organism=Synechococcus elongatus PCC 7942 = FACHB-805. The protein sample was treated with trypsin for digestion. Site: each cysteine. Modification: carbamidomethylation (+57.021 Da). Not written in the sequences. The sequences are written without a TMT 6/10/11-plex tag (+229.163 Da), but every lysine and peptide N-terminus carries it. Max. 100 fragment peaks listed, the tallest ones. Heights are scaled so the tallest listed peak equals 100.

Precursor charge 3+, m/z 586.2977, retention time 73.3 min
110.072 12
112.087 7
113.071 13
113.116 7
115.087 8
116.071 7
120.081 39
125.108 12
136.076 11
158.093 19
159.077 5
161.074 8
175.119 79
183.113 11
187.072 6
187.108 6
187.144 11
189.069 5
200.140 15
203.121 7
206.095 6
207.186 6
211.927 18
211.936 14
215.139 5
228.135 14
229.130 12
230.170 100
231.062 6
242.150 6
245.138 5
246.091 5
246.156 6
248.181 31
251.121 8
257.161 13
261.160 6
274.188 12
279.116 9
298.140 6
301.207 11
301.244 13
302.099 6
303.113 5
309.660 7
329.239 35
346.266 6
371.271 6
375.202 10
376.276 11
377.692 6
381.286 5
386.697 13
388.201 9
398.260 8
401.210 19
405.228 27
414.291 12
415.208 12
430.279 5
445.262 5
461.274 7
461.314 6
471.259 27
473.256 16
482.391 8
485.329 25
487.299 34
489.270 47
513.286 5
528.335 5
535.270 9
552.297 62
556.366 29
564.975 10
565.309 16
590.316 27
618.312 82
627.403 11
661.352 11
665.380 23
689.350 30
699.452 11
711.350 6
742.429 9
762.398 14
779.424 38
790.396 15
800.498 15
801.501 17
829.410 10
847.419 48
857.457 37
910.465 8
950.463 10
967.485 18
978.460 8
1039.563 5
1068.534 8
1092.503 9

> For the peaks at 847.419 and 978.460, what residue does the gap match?
Delta = 131.041; match: methionine (M) (residue mass 131.040).

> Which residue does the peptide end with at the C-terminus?
Arginine, symbol R.

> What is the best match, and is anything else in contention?
VCEATGMNLFMVR - very high

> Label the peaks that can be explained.
175.119 (y1) | 274.188 (y2) | 405.228 (y3) | 552.297 (y4) | 665.380 (y5) | 779.424 (y6) | 910.465 (y7) | 967.485 (y8) | 1068.534 (y9) | 329.239 (b1) | 489.270 (b2) | 618.312 (b3) | 689.350 (b4) | 790.396 (b5) | 847.419 (b6) | 978.460 (b7) | 1092.503 (b8) | 158.093 (y1-NH3) | 257.161 (y2-NH3) | 388.201 (y3-NH3) | 535.270 (y4-NH3) | 762.398 (y6-NH3) | 950.463 (y8-NH3) | 471.259 (b2-H2O) | 829.410 (b6-H2O) | 301.244 (a1) | 461.274 (a2) | 590.316 (a3) | 661.352 (a4) | 159.077 (TG internal) | 161.074 (GM-CO internal) | 189.069 (GM internal) | 200.140 (NL-CO internal) | 228.135 (NL internal) | 246.091 (MN internal) | 251.121 (FM-CO internal) | 261.160 (LF internal) | 279.116 (FM internal) | 303.113 (GMN internal) | 375.202 (NLF internal) | 112.087 (Imm-R-NH3) | 120.081 (Imm-F) | 230.170 (cleaved tag)
Apparently also in the isolation window: AIAAADDVTLVGAIAR/3 at m/z 586.01, with 246.156 (y2) | 414.291 (b2) | 430.279 (y4) | 485.329 (b3) | 487.299 (y5) | 556.366 (b4) | 627.403 (b5) | 699.452 (y7) | 742.429 (b6) | 800.498 (y8) | 857.457 (b7)